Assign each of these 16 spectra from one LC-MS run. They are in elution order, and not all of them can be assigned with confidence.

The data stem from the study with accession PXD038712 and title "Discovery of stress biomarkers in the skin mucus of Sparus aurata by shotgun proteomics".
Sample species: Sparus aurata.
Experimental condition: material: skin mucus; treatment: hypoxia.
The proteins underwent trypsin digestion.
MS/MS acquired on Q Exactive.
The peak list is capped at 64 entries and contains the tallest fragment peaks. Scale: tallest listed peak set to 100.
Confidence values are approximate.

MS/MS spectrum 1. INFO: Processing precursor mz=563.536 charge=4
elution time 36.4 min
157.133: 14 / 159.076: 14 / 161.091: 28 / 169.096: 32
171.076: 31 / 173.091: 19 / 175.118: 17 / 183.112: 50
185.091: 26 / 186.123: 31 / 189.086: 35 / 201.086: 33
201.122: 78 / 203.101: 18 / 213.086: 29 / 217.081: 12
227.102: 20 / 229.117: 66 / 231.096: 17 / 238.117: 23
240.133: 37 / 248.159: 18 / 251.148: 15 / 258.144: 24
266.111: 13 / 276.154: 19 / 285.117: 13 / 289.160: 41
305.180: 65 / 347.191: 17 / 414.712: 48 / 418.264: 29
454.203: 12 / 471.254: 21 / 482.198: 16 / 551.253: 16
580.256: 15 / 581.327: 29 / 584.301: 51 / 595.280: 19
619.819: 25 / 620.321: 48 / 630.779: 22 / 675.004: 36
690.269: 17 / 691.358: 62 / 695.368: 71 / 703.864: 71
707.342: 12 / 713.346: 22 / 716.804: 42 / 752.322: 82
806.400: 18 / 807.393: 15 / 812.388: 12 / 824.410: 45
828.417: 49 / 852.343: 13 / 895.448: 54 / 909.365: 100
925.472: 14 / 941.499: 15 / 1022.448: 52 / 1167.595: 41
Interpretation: no confident match

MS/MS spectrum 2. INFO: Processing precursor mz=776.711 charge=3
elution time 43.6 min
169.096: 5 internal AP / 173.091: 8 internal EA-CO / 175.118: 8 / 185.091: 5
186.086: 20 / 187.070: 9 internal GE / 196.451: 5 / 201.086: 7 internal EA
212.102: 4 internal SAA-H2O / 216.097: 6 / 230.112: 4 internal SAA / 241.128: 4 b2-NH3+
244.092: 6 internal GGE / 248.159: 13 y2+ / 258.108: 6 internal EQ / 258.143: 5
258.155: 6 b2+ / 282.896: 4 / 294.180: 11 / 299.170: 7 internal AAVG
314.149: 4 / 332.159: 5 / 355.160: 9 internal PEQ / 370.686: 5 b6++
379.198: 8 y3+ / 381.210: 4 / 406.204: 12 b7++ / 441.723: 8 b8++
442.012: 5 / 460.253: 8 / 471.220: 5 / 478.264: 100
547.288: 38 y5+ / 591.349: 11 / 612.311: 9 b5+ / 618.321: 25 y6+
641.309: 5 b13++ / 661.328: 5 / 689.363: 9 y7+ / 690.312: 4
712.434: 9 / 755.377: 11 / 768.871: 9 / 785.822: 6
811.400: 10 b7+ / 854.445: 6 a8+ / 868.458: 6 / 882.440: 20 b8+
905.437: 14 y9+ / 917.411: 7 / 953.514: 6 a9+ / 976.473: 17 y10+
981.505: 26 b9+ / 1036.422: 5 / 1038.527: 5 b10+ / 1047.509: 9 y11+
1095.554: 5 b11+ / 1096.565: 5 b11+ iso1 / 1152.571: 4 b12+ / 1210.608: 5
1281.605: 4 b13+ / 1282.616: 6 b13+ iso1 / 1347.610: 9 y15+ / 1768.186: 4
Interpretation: TRPEQQAAVGGGEAAESAAPAMTK [secure]
Mods: none | Bond coverage: 17 of 23

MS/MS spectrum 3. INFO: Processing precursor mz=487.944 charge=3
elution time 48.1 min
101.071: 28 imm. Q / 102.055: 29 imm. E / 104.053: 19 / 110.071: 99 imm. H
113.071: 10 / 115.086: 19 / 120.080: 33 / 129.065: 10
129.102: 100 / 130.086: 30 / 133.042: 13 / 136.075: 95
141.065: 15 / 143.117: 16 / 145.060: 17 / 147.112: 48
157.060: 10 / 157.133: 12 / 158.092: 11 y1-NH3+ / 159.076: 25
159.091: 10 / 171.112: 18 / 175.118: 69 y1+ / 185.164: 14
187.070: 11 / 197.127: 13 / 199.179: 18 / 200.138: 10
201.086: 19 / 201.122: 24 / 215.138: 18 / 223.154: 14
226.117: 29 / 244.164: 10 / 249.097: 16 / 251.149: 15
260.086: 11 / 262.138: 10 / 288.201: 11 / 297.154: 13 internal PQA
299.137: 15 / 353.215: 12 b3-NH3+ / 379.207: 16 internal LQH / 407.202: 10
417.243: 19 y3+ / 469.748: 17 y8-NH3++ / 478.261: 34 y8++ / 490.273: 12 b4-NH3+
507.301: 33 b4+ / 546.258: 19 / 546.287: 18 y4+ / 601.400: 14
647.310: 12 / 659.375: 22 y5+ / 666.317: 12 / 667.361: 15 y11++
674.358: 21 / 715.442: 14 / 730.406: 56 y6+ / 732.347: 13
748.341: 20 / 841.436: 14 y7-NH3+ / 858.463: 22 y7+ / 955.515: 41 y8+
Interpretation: KLQHPQALEIER [secure]
Mods: none | Bond coverage: 8 of 11

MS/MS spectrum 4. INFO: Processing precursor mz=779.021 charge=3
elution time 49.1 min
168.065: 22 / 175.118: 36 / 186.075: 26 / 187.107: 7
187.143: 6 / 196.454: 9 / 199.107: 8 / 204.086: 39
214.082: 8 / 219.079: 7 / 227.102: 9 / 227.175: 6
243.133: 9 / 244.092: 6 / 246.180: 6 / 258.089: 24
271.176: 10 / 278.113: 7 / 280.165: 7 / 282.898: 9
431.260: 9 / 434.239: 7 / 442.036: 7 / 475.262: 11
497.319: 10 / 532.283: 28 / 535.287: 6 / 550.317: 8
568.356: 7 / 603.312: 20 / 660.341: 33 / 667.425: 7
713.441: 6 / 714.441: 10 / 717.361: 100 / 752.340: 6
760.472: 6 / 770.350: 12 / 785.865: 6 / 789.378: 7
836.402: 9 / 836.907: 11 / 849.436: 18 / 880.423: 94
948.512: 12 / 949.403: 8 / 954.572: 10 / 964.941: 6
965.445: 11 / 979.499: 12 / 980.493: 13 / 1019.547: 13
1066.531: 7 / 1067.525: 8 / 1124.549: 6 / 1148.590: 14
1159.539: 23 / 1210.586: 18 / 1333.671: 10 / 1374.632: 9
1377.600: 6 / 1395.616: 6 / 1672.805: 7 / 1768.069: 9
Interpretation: none found

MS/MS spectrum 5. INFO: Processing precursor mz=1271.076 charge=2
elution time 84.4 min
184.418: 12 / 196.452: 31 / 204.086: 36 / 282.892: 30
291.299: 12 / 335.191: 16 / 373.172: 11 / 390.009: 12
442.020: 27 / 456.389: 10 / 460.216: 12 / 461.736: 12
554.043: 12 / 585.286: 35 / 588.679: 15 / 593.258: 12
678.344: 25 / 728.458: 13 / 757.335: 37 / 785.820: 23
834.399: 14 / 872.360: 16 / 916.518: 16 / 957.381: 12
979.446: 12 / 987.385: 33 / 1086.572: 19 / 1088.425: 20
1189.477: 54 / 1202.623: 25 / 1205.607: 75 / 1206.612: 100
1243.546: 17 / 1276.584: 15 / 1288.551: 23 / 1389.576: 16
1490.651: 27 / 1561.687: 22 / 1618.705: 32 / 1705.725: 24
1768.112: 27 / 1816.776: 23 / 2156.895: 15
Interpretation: not identified

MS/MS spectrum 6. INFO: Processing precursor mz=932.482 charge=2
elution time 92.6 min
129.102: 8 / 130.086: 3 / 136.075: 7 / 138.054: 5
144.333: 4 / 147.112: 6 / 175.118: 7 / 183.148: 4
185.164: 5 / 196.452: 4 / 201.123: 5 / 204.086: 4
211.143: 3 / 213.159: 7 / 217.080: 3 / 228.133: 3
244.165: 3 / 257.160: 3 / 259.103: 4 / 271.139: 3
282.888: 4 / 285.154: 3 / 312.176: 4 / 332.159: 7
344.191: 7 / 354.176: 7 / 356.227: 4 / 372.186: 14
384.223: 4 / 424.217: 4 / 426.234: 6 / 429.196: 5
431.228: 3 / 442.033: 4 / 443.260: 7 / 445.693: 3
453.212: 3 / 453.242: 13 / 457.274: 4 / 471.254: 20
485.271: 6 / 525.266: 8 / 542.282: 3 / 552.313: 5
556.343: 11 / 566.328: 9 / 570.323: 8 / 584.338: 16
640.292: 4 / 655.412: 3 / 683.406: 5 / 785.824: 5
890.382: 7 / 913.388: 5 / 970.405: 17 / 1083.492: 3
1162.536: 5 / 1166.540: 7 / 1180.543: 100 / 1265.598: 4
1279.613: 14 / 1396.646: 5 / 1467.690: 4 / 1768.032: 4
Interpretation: no reliable match

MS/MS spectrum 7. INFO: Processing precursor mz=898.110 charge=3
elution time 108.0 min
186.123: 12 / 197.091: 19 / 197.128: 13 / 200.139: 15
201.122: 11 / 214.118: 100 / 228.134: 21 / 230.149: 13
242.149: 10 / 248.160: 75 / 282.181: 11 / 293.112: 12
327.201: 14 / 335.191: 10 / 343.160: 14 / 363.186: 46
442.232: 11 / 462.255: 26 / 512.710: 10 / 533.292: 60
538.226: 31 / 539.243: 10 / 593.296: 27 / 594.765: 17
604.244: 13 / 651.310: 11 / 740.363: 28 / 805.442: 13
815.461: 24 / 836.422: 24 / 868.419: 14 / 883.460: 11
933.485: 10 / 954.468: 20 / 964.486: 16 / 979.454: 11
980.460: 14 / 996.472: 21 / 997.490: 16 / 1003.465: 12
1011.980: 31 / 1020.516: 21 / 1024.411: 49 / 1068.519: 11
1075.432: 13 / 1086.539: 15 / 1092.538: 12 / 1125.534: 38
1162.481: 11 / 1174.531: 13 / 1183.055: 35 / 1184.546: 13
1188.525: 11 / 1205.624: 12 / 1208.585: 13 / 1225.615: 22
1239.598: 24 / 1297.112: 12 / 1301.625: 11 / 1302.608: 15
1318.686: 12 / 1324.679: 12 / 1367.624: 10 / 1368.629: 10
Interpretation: no peptide assigned

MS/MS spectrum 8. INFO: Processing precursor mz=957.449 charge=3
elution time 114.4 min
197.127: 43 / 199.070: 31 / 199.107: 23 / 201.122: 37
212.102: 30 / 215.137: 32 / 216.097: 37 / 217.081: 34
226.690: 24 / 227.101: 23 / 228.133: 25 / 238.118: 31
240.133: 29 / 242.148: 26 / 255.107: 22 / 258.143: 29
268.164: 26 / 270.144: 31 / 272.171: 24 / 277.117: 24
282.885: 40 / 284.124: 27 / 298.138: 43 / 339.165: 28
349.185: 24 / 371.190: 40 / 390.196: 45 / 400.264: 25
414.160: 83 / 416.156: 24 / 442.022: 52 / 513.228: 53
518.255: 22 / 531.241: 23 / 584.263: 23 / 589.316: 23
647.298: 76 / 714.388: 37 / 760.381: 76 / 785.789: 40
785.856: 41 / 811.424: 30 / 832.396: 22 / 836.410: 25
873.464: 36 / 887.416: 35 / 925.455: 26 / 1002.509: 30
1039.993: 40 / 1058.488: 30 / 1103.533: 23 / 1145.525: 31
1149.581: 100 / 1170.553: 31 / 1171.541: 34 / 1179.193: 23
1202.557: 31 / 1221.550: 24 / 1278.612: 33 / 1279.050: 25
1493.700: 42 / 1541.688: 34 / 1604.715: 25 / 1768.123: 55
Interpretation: unidentified

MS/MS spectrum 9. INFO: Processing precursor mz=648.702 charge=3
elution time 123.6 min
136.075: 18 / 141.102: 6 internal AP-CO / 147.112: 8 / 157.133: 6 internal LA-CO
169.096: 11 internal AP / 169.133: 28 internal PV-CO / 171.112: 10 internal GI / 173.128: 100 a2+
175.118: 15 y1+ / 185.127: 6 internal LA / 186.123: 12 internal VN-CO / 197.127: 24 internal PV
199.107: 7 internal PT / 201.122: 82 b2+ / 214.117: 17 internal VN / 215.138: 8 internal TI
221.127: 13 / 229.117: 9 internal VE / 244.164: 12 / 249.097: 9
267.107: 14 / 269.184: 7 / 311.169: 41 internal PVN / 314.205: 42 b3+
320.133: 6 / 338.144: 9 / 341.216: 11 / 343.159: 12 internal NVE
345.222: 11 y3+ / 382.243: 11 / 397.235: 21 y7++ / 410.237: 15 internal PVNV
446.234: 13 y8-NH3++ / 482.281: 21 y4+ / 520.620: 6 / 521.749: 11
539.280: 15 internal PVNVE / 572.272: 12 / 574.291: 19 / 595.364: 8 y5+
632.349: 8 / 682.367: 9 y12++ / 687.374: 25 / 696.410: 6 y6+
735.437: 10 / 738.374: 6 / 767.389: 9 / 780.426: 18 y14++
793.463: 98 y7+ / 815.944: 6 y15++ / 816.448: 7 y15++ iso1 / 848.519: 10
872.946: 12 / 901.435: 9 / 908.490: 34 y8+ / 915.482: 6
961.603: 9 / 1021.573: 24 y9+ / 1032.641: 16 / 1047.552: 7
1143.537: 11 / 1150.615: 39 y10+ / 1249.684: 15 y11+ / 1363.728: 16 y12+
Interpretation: SLLAPVNVEIDPTIHGIR [secure]
Mods: none | Bond coverage: 14 of 17

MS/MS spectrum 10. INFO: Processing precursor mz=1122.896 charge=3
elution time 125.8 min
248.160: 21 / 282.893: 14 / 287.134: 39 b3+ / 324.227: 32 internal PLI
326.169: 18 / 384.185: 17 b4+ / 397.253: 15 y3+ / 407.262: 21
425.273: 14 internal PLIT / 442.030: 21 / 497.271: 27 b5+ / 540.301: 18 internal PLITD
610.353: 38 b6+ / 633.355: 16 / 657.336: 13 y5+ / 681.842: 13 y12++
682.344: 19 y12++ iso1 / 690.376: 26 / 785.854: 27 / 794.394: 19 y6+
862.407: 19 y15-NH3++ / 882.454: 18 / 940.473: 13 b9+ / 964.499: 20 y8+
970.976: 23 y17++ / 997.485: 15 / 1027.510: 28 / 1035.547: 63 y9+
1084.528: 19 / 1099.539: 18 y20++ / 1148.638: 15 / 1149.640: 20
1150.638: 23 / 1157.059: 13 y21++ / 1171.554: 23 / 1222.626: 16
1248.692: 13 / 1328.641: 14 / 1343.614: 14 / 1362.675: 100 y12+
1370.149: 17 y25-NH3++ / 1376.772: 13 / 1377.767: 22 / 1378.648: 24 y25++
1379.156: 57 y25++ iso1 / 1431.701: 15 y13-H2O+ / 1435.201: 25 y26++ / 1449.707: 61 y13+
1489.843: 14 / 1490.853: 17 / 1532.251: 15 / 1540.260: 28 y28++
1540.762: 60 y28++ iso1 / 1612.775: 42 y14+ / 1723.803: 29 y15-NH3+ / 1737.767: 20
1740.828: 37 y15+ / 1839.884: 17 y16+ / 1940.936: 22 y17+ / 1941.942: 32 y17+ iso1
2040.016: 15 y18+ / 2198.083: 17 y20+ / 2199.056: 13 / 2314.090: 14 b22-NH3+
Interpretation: SAQPLITDNLDGTVTVQYSPTEAGLHEMHIK via the M+1 peak [probable]
Mods: none | Bond coverage: 19 of 30

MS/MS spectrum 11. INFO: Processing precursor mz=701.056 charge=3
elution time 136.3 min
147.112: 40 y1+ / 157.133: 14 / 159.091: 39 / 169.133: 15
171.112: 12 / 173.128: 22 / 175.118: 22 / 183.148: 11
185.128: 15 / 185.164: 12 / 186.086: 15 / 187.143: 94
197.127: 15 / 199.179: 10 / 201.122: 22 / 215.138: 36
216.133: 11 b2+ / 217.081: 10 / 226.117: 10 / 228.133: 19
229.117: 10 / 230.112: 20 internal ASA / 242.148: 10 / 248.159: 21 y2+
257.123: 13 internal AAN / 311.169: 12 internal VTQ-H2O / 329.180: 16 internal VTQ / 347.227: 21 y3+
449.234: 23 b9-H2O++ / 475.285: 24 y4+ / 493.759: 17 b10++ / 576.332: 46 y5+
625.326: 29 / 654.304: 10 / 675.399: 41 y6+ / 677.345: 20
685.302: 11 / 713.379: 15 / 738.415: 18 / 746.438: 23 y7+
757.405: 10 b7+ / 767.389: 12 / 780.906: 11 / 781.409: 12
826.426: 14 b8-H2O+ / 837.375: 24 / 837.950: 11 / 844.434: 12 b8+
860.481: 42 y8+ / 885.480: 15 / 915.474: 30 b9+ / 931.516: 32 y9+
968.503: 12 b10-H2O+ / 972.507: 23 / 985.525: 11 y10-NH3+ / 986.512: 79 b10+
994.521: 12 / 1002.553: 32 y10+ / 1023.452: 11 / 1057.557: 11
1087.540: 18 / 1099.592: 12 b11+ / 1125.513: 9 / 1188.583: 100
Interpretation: SKLEDIASAALAANAVTQVTK [secure]
Mods: none | Bond coverage: 15 of 20
Likely interfering peptide: NKEELVFLTWC[+57.0215]SDGASIK, charge 3, m/z 699.68; its peaks: y7+ 677.35, b6+ 713.38, y8+ 837.38, y9+ 1023.45

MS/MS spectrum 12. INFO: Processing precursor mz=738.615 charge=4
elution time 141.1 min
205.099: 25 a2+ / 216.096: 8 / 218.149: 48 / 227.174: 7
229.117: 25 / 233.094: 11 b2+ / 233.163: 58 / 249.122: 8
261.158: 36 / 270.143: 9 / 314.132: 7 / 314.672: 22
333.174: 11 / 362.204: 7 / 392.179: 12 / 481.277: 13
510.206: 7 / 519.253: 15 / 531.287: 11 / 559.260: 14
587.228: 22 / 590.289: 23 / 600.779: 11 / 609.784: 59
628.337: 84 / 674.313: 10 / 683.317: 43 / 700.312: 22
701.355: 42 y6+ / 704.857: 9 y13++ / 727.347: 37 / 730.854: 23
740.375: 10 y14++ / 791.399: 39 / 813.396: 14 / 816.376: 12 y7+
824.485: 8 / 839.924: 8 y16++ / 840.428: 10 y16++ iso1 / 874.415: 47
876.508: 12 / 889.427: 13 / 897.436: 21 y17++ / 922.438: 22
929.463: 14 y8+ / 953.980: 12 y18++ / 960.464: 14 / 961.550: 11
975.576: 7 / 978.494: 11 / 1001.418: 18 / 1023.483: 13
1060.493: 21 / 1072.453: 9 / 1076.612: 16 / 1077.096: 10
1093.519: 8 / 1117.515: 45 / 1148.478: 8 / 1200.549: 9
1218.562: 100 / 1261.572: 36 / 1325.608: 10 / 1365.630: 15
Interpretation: TMPTDSADLLLDAQAATGHIIDPTNNQK [probable]
Mods: none | Bond coverage: 9 of 27

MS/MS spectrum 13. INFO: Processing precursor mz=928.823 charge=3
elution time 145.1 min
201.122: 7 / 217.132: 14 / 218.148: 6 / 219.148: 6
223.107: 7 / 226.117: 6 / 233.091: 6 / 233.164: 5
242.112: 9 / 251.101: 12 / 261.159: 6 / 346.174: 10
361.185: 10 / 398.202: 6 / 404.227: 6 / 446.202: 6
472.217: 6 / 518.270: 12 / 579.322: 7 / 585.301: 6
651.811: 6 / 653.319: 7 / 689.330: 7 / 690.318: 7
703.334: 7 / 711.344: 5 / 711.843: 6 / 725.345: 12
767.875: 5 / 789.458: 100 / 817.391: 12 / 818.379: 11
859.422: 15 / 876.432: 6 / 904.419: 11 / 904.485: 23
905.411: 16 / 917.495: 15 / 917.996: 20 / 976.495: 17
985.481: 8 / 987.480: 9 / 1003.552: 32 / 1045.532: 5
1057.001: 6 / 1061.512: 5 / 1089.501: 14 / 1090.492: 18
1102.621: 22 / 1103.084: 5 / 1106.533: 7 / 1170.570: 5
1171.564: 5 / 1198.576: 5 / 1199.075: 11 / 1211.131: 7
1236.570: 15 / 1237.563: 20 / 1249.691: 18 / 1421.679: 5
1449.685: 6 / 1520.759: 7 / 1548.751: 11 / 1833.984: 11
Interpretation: unassigned

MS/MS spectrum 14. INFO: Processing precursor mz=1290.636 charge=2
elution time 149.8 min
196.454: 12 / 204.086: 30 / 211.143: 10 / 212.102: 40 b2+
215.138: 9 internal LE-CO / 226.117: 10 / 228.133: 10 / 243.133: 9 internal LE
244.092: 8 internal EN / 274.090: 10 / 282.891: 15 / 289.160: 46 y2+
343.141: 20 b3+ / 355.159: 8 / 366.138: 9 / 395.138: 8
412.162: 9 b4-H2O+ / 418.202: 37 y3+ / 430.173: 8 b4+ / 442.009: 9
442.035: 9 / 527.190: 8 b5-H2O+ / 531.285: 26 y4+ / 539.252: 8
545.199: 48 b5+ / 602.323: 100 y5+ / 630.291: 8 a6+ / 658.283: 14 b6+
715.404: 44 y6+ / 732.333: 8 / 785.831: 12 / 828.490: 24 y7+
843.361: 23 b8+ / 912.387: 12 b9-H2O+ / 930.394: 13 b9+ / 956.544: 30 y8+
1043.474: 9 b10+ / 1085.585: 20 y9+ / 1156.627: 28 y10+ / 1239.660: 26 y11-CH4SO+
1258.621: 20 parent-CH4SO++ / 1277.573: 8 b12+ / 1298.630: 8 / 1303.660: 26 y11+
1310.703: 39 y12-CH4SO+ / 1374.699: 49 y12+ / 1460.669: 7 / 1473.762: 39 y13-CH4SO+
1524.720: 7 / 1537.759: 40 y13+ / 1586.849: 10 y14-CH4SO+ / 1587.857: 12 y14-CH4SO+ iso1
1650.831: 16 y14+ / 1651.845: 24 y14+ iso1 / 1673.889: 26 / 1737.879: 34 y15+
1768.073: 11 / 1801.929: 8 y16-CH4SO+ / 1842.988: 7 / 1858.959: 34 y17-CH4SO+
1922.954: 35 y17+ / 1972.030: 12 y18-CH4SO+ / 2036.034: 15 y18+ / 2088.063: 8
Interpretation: PNMSDLGQSLYAM[+15.9949]AEQLIALENR [probable]
Mods: oxidation on M13 | Bond coverage: 19 of 22

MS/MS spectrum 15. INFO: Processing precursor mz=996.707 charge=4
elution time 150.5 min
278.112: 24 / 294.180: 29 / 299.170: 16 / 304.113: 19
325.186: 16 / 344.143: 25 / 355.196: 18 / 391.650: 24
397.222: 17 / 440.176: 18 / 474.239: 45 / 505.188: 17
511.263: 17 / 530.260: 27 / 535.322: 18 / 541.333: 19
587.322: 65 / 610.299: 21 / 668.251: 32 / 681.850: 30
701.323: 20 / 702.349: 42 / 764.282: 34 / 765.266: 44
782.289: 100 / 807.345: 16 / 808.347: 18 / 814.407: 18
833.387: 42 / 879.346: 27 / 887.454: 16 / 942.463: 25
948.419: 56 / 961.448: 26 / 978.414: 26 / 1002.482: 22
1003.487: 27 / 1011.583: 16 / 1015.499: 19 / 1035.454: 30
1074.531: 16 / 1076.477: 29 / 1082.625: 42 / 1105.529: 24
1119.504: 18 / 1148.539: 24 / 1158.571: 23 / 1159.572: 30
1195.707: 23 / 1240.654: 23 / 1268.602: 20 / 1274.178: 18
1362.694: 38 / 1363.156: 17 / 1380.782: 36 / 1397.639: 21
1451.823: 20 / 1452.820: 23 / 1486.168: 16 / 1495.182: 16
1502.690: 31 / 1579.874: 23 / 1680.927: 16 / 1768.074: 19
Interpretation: unknown

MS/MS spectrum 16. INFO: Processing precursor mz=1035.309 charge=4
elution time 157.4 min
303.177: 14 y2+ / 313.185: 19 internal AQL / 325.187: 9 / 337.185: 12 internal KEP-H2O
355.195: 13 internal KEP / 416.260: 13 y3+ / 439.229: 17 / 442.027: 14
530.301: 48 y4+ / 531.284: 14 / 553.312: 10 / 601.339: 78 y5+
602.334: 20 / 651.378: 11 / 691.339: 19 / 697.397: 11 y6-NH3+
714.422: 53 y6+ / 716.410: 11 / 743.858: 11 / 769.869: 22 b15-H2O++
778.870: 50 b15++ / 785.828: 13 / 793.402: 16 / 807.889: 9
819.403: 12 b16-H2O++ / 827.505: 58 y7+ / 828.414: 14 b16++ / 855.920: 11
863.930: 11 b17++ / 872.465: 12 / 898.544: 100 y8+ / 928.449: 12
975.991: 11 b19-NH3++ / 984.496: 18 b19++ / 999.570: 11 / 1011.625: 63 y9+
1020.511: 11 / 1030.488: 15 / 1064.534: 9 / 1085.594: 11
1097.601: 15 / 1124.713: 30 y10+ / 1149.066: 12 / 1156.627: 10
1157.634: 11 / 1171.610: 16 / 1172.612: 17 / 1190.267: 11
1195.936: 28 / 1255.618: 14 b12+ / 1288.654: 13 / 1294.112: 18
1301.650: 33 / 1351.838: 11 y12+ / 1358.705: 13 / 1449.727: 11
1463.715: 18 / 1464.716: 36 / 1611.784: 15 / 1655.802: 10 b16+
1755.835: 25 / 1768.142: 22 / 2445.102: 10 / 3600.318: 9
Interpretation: EILSGTGDKEPQTEAVAQLAQELYNTNLLIALIANLQR [probable]
Mods: none | Bond coverage: 15 of 37